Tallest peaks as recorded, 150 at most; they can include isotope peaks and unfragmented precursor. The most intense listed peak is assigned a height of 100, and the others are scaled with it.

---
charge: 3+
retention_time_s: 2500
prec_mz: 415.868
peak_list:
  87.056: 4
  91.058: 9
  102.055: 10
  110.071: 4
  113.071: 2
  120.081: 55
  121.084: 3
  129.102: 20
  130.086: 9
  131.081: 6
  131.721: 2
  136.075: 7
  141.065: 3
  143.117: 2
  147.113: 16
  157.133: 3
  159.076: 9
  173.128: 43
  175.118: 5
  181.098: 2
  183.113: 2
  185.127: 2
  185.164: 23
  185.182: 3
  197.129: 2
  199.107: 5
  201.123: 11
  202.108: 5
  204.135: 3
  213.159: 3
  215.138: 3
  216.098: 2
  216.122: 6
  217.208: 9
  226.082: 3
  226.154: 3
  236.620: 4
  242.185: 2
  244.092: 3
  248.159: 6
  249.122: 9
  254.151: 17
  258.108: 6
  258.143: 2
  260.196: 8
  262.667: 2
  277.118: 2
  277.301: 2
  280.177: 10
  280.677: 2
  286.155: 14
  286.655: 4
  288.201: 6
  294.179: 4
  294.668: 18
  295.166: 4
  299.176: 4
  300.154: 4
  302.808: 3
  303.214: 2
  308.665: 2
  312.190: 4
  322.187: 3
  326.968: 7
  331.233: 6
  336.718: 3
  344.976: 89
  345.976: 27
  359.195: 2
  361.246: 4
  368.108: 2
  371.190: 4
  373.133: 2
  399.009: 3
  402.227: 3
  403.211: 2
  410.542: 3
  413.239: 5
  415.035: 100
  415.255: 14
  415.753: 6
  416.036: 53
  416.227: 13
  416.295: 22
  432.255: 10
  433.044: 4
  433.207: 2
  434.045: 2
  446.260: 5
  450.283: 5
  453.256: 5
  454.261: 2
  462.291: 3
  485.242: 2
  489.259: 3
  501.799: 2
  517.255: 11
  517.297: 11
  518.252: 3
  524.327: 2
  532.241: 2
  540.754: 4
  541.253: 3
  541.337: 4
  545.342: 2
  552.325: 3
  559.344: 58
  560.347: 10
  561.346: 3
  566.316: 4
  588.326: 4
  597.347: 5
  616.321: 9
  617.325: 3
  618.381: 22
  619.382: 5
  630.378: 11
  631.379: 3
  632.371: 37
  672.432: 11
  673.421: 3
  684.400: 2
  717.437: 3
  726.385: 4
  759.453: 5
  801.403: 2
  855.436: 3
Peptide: FENEEFFRK
How sure: high
Calculated monoisotopic mass: 1244.5826 Da; Backbone bonds with an ion: 7 of 8; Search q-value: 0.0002; From protein: Core-binding factor subunit beta (Cbfb, Q08024); Residues: 12-20; Protein's organism: Mus musculus; Neutral mass: 1244.582 Da; Stretches of unproven order: F1-E2
Peak labels: 147.113 -> y1 +K, 303.214 -> y2 +R, 450.283 -> y3 +F, 597.347 -> y4 +F, 299.176 -> y4++, 726.385 -> y5 +E, 855.436 -> y6 +E, 485.242 -> y7++ +N, 277.118 -> b2 +FE, 129.102 -> y1-H2O, 130.086 -> y1-NH3, 540.754 -> y8-H2O++, 249.122 -> a2, 87.056 -> imm N, 102.055 -> imm E, 120.081 -> imm F, 121.084 -> imm F iso1, 541.253 -> y8-H2O++ iso1
Apparently also in the isolation window: VRM[Oxidation]NVLADALK [z=3] - 260.196 -> y2, 331.233 -> y3, 403.211 -> b3, 446.260 -> y4, 517.255 -> b4, 517.297 -> y5, 616.321 -> b5, 630.378 -> y6

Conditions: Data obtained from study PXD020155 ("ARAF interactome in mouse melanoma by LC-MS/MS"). Derived from Mus musculus. Recorded for this sample: strain: NRAS-mutated mouse melanoma cells; material: cultured melanoma cells; medium: HAM F-12 with 10% fetal bovine serum; extract: anti-ARAF immunoprecipitation, on-bead tryptic digest. Cleavage enzyme: trypsin. Instrument: Q Exactive HF-X; fragmentation: HCD.